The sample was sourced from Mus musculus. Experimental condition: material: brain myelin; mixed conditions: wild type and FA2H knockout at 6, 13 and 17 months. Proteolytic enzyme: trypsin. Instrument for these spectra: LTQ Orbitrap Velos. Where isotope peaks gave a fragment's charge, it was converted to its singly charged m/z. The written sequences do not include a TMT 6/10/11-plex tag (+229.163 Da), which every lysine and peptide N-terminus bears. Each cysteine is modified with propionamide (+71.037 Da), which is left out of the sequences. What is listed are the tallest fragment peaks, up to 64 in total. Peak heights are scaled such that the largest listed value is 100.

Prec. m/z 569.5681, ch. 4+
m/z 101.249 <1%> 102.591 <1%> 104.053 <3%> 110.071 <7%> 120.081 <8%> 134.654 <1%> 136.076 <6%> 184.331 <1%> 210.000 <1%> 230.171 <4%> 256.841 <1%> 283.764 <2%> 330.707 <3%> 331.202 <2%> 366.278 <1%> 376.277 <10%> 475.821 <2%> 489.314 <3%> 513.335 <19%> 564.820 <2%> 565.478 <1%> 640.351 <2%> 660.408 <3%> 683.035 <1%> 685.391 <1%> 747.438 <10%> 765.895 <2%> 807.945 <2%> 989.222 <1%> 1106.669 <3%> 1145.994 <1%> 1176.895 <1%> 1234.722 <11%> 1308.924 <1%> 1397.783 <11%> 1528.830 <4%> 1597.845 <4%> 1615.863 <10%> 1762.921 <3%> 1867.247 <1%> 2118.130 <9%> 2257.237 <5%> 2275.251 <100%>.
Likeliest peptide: YKQVEQYMSFHK (99%)
Molecular formula: C97[13C]12H166N21[15N]3O26S
Calculated mass: 2274.2439 Da
Bond coverage: 8 of 11
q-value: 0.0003
Residues the ladder does not order: Y1-V4
Fragment ions:
104.053	imm. M
110.071	imm. H
120.081	imm. F
136.076	imm. Y
230.171	whole tag
330.707	y3^2+
376.277	y1
489.314	b4^2+
513.335	y2
660.408	y3
747.438	y4
1106.669	b5
1234.722	b6
1397.783	b7
1528.830	b8
1597.845	b9-H2O
1615.863	b9
1762.921	b10
2275.251	precursor